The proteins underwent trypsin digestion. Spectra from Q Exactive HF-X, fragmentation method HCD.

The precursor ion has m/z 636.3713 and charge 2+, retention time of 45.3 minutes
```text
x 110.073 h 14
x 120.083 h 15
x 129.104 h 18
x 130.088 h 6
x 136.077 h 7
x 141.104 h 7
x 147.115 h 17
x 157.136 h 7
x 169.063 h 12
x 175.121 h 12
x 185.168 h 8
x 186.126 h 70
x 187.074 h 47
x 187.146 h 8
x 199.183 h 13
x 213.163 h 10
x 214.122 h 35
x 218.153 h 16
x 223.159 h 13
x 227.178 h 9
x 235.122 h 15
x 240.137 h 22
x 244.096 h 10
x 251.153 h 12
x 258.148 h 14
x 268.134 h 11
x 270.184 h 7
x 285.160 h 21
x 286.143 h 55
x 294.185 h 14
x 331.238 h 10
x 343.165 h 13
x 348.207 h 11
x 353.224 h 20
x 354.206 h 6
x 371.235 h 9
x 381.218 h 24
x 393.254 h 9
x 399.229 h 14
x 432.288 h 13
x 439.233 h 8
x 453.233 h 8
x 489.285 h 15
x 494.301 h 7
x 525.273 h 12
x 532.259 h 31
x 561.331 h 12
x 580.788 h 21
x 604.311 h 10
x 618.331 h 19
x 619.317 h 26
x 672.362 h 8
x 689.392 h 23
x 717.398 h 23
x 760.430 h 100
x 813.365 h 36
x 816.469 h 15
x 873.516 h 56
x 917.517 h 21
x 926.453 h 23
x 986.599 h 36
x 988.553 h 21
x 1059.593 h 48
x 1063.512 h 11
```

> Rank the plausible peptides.
EGVLLAQETIAK
Estimated confidence: 99%
Other candidates: none in contention

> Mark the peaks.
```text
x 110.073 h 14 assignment ?
x 120.083 h 15 assignment ?
x 129.104 h 18 assignment y(1)-H2O
x 130.088 h 6 assignment y(1)-NH3
x 136.077 h 7 assignment ?
x 141.104 h 7 assignment ?
x 147.115 h 17 assignment y(1)
x 157.136 h 7 assignment ?
x 169.063 h 12 assignment b(2)-H2O
x 175.121 h 12 assignment ?
x 185.168 h 8 assignment ?
x 186.126 h 70 assignment ?
x 187.074 h 47 assignment b(2)
x 187.146 h 8 assignment ?
x 199.183 h 13 assignment ?
x 213.163 h 10 assignment ?
x 214.122 h 35 assignment ?
x 218.153 h 16 assignment y(2)
x 223.159 h 13 assignment ?
x 227.178 h 9 assignment ?
x 235.122 h 15 assignment ?
x 240.137 h 22 assignment ?
x 244.096 h 10 assignment ?
x 251.153 h 12 assignment ?
x 258.148 h 14 assignment a(3)
x 268.134 h 11 assignment b(3)-H2O
x 270.184 h 7 assignment internal-GVL
x 285.160 h 21 assignment ?
x 286.143 h 55 assignment b(3)
x 294.185 h 14 assignment ?
x 331.238 h 10 assignment y(3)
x 343.165 h 13 assignment ?
x 348.207 h 11 assignment ?
x 353.224 h 20 assignment ?
x 354.206 h 6 assignment ?
x 371.235 h 9 assignment a(4)
x 381.218 h 24 assignment b(4)-H2O
x 393.254 h 9 assignment ?
x 399.229 h 14 assignment b(4)
x 432.288 h 13 assignment y(4)
x 439.233 h 8 assignment ?
x 453.233 h 8 assignment ?
x 489.285 h 15 assignment ?
x 494.301 h 7 assignment b(5)-H2O
x 525.273 h 12 assignment ?
x 532.259 h 31 assignment ?
x 561.331 h 12 assignment y(5)
x 580.788 h 21 assignment ?
x 604.311 h 10 assignment ?
x 618.331 h 19 assignment ?
x 619.317 h 26 assignment ?
x 672.362 h 8 assignment y(6)-NH3
x 689.392 h 23 assignment y(6)
x 717.398 h 23 assignment ?
x 760.430 h 100 assignment y(7)
x 813.365 h 36 assignment ?
x 816.469 h 15 assignment ?
x 873.516 h 56 assignment y(8)
x 917.517 h 21 assignment ?
x 926.453 h 23 assignment ?
x 986.599 h 36 assignment y(9)
x 988.553 h 21 assignment ?
x 1059.593 h 48 assignment ?
x 1063.512 h 11 assignment ?
```
Likely co-fragmented peptide: IPHISTGDMFR (2+, m/z 637.33): y(1) 175.121, b(3) 348.207, y(3) 453.233, y(7) 813.365, y(8) 926.453, y(9) 1063.512